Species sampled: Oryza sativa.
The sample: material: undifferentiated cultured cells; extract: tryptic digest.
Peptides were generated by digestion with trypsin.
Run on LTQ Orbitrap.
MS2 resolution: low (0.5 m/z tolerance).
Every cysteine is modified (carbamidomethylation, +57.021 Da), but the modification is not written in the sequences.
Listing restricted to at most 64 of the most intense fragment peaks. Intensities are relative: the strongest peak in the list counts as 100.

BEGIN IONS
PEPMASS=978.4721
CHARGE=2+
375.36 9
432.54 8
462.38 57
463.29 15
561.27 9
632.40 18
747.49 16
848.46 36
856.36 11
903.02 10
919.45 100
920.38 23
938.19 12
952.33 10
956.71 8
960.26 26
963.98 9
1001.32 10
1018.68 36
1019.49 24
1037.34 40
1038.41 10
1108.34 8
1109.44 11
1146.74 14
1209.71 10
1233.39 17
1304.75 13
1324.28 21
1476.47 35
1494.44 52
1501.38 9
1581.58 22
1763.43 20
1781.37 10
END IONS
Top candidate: MLYEDASQVATDAVSSIR
Conf.: secure
Modified residues: none | Chemical formula: C82H134N22O31S | Share of listed intensity explained: 68%
What each peak is:
375.36 y3
462.38 y4
463.29 y4 isotope
561.27 y5
632.40 y6
747.49 y7
848.46 y8
856.36 y16 2+
919.45 y9
938.19 b8
1018.68 y10
1037.34 b9
1038.41 b9 isotope
1108.34 b10
1146.74 y11
1209.71 b11
1233.39 y12
1304.75 y13
1494.44 b14
1581.58 b15